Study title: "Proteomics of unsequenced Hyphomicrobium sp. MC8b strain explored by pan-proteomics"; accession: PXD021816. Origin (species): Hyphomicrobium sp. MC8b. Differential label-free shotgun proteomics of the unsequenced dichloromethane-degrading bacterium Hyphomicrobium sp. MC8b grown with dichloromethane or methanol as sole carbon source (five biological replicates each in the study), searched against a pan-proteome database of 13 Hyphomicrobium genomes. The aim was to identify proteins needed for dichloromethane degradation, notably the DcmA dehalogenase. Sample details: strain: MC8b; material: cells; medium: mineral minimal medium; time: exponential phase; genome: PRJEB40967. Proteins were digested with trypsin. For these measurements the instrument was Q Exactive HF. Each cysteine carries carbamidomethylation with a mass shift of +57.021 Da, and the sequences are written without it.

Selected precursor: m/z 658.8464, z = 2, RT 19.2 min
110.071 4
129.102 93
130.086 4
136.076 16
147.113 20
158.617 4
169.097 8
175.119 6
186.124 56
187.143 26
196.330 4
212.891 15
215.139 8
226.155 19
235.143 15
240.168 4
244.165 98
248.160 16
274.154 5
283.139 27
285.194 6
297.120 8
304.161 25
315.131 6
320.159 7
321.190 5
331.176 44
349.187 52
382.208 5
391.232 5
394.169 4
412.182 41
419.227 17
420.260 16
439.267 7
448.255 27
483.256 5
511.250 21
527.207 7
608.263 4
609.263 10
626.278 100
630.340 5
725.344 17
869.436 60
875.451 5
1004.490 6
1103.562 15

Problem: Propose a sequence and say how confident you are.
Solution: GKYVPGQEVDPK (confident, 99%)

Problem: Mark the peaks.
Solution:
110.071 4 unassigned
129.102 93 y1-H2O
130.086 4 y1-NH3
136.076 16 imm Y
147.113 20 y1
158.617 4 unassigned
169.097 8 b2-NH3
175.119 6 unassigned
186.124 56 b2
187.143 26 unassigned
196.330 4 unassigned
212.891 15 unassigned
215.139 8 unassigned
226.155 19 y2-H2O
235.143 15 unassigned
240.168 4 unassigned
244.165 98 y2
248.160 16 unassigned
274.154 5 unassigned
283.139 27 int. PGQ
285.194 6 unassigned
297.120 8 int. GQE-H2O
304.161 25 unassigned
315.131 6 int. GQE
320.159 7 unassigned
321.190 5 a3
331.176 44 b3-H2O
349.187 52 b3
382.208 5 int. VPGQ
391.232 5 int. KYV
394.169 4 unassigned
412.182 41 int. PGQE
419.227 17 unassigned
420.260 16 a4
439.267 7 unassigned
448.255 27 b4
483.256 5 unassigned
511.250 21 int. PGQEV
527.207 7 unassigned
608.263 4 unassigned
609.263 10 unassigned
626.278 100 int. PGQEVD
630.340 5 y11++
725.344 17 unassigned
869.436 60 y8
875.451 5 unassigned
1004.490 6 unassigned
1103.562 15 unassigned